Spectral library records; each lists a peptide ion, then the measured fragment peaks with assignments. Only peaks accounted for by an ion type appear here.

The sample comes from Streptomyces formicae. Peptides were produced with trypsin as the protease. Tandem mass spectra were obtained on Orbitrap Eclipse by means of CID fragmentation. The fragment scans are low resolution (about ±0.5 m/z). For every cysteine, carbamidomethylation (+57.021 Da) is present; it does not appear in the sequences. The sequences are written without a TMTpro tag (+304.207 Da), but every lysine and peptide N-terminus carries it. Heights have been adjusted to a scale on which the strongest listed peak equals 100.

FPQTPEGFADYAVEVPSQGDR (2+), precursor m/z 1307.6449
424.31 19 a1
452.33 68 b1
453.32 16 b1 iso1
642.32 11 y6-NH3
659.34 100 y6
677.48 17 b3
758.38 42 y7
759.27 18 y7 iso1
778.46 37 b4
779.45 16 b4 iso1
887.46 37 y8
888.48 19 y8 iso1
986.49 18 y9
1004.53 16 b6
1057.54 13 y10
1058.50 9 y10 iso1
1082.46 41 y20++
1208.54 15 b8
1220.56 94 y11
1279.64 16 b9
1394.72 60 b10
1406.68 19 y13
1610.76 21 y15
1611.75 40 b12-NH3
1628.78 12 b12
1727.82 21 b13
1819.81 9 y17-NH3
1836.89 42 y17
1856.86 24 b14
1938.88 34 b15-NH3
1939.95 9 b15-NH3 iso1
1956.02 34 b15
Match probability: 99%

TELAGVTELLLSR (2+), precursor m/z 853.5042
406.22 35 b1
488.34 30 y4
535.42 55 b2
601.39 57 y5
630.28 25 b3-H2O
648.46 56 b3
719.38 98 b4
831.46 89 y7
832.39 35 y7 iso1
844.47 100 prec-H2O++
976.57 31 b7
987.58 79 y9
1058.56 52 y10
1105.56 53 b8
1171.70 83 y11
1172.74 26 y11 iso1
1218.81 25 b9
1300.81 62 y12
1331.77 25 b10
Match probability: 99%

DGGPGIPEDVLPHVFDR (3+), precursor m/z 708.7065
385.64 13 y6++
437.33 8 y3
534.24 6 b3
536.24 9 y4
621.34 11 b10++
656.40 5 y5-NH3
662.35 78 y11++
688.45 36 b5
770.46 57 y6
771.41 32 y6 iso1
773.49 10 a6
801.47 100 b6
802.44 56 b6 iso1
883.46 12 y7
975.89 9 b16++
1097.64 5 y9
1142.49 6 b9
1323.69 20 y11
1354.77 6 b11
1355.76 5 b11 iso1
Match probability: 99%

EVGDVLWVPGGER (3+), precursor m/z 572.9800
258.10 7 y5++
400.70 11 y7++
418.17 3 y4
457.24 7 y8++
459.25 46 b6++
515.22 100 y5
516.26 43 y5 iso1
552.36 60 b7++
564.24 7 y10++
601.85 50 b8++
614.34 34 y6
615.33 17 y6 iso1
705.39 7 b4
800.44 39 y7
804.42 30 b5
805.45 19 b5 iso1
913.53 3 y8
917.54 29 b6
918.53 19 b6 iso1
Match probability: 99%

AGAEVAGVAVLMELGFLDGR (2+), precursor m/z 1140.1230
376.25 14 b1
433.23 8 b2
504.30 16 b3
633.35 47 b4
664.38 18 y6
732.46 60 b5
777.46 42 y7
803.51 48 b6
804.39 6 b6 iso1
860.56 32 b7
879.44 16 y17-H2O++
906.55 19 y8
931.60 12 a8
959.56 87 b8
960.53 7 b8 iso1
1030.59 73 b9
1031.64 11 b9 iso1
1037.53 41 y9
1038.50 13 y9 iso1
1150.63 45 y10
1151.63 11 y10 iso1
1242.76 39 b11
1249.70 41 y11
1250.56 9 y11 iso1
1320.75 96 y12
1321.72 19 y12 iso1
1373.82 17 b12
1419.80 16 y13
1476.76 100 y14
1477.74 27 y14 iso1
1502.82 36 b13
1503.69 7 b13 iso1
1547.82 92 y15
1615.88 21 b14
1617.02 6 b14 iso1
1646.87 46 y16
1647.88 13 y16 iso1
1775.90 24 y17
1776.94 10 y17 iso1
1819.99 10 b16
1846.91 12 y18
1903.95 43 y19
1904.95 15 y19 iso1
1933.03 7 b17
Match probability: 99%